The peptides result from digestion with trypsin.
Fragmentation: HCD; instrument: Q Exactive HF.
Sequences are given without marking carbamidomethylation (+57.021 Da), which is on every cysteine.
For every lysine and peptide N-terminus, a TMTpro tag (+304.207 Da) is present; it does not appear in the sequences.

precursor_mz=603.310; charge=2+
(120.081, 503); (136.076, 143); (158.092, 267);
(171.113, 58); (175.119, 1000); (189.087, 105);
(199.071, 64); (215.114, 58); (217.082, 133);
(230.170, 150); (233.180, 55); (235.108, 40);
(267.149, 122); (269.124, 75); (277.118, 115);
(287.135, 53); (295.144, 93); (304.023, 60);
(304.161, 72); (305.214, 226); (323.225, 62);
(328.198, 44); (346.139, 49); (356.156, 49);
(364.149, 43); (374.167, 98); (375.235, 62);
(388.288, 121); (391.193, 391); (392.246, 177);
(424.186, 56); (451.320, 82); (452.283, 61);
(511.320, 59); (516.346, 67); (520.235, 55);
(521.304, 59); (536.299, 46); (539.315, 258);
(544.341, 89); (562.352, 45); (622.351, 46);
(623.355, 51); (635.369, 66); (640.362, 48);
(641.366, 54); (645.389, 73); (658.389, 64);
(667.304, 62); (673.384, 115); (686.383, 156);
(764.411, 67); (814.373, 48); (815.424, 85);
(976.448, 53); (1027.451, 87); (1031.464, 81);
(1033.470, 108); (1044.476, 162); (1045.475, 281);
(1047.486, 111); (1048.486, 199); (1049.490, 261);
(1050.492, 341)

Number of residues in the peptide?
Length: 7 residues.

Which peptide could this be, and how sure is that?
SFFESER
How sure: very strong

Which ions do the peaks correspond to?
  175.12 y1
  120.08 immonium F
  391.19 y3
  158.09 y1-NH3
  539.32 b2
  305.21 intact tag
  392.25 b1
  686.38 b3
  217.08 int(ES)
  267.15 int(FF-CO)
  277.12 int(FE)
  189.09 int(ES-CO)
  374.17 y3-NH3
  295.14 int(FF)
  815.42 b4
  304.16 y2
  199.07 int(ES-H2O)
  658.39 a3
  667.30 y5
  511.32 a2
  521.30 b2-H2O
  424.19 int(FFE)
  520.24 y4
  287.14 y2-NH3
  346.14 int(FES-H2O)
  814.37 y6
  364.15 int(FES)

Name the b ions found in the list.
b1, b2, b3 and b4.